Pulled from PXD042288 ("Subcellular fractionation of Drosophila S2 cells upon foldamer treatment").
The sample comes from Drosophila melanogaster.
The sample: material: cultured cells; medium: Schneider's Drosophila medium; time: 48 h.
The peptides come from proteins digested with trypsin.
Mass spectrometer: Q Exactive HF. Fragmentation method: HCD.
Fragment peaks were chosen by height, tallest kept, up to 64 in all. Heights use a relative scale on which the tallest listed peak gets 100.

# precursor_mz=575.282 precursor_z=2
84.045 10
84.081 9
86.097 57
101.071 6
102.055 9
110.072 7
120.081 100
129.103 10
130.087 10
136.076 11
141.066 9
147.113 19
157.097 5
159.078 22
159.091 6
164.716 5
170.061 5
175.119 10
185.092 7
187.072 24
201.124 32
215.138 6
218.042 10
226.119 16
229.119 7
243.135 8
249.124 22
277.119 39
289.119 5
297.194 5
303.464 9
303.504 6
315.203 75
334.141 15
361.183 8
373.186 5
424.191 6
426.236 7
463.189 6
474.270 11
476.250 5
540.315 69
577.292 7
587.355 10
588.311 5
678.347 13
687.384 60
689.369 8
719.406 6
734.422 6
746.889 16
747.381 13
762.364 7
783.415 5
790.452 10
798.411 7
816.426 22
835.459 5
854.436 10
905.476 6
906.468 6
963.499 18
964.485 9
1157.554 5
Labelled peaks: Imm-E-H2O at 84.045, Imm-K-NH3 at 84.081, Imm-Q at 101.071, Imm-E at 102.055, Imm-F at 120.081, y1-H2O at 129.103, y1-NH3 at 130.087, y1 at 147.113, a2 at 159.078, b2 at 187.072, y2-NH3 at 201.124, PQ internal at 226.119, EF-CO internal at 249.124, EF internal at 277.119, y3-H2O at 297.194, y3 at 315.203, b3 at 334.141, FPQ internal at 373.186, y4-NH3 at 426.236, y5 at 540.315, y6 at 687.384, y7-H2O at 798.411, y7 at 816.426, y8 at 963.499
Putative IDs: {"GEFEFPQPAK": "99%"}
Molecular formula: C54H76N12O16; Explained intensity: 63%; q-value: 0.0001; Protein: Sodium/potassium-transporting ATPase subunit beta-1 (nrv1, Q24046); Order not fixed by the main ion series: G1-E2, P6-Q7, P8-A9